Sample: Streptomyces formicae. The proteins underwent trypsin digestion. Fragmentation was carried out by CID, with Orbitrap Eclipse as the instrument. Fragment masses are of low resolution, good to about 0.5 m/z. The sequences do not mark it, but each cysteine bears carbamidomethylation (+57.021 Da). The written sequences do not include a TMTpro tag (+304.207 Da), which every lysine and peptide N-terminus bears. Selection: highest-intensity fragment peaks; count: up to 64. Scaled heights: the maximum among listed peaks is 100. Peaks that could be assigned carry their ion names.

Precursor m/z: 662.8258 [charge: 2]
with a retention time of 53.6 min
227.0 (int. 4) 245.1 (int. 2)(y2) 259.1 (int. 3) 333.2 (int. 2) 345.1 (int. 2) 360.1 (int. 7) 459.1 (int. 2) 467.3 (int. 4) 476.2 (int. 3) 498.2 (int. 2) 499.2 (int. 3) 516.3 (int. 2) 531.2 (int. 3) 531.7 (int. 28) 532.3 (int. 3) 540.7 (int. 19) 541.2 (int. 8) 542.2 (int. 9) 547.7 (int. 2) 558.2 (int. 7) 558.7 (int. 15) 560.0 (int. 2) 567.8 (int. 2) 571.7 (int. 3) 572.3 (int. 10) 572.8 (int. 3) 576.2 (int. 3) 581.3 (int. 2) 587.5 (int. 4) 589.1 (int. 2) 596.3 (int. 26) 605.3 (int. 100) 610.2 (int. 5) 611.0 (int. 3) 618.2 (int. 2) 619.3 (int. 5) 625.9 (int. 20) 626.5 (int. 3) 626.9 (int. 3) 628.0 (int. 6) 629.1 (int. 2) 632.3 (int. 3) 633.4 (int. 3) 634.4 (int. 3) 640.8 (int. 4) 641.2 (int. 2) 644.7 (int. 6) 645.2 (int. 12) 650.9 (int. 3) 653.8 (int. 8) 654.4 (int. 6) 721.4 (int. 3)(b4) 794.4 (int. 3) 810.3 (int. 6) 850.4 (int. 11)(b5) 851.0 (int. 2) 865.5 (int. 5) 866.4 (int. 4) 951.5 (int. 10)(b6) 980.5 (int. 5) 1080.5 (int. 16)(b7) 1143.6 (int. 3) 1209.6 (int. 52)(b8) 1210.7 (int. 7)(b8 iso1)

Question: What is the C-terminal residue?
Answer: Residue: proline (P).

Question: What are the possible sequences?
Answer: SLESETEEP 99%

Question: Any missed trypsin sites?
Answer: None present.

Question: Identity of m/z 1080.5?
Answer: The signal at m/z 1080.5 is annotated b7: the first 7 residues (SLESETE), charge 1+.

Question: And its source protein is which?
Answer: Peptidoglycan-binding membrane protein (KY5_2412, A0A291Q6M1), residues 315 to 323.